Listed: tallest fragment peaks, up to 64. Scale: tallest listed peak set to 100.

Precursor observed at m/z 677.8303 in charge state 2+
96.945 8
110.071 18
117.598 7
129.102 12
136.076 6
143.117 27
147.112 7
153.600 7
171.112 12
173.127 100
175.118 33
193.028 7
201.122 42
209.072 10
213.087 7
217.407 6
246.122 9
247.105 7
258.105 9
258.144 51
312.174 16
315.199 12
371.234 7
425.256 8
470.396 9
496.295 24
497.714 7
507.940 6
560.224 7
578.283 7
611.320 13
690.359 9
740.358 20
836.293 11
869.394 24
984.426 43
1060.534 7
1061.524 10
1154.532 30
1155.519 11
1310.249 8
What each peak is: 110.07 immonium H, 143.12 int LG-CO, 171.11 int LG, 173.13 a2, 175.12 y1, 201.12 b2, 258.14 b3, 312.17 y2, 371.23 b4, 425.26 y3, 496.30 y4, 611.32 y5, 740.36 y6, 869.39 y7, 984.43 y8, 1154.53 y10
Candidate: SLGLDEEDAIHR - very high
Modifications: none; Mass error: -4.7 ppm; Explained intensity: 70%; Backbone bonds with an ion: 10 of 11; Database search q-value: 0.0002; Organism: Nitrospira moscoviensis

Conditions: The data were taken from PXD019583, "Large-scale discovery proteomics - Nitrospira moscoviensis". Sample species: Nitrospira moscoviensis. Sample conditions: run type: fraction series; strain: M-1; genome: NZ_CP011801.1; material: cells; medium: NOB mineral salts medium with nitrite; setting: membrane bioreactor, steady state; extract: soluble protein fraction, high pH reversed-phase fractionated; fraction: high pH fraction 2. enzyme=trypsin. Acquisition was done on Q Exactive.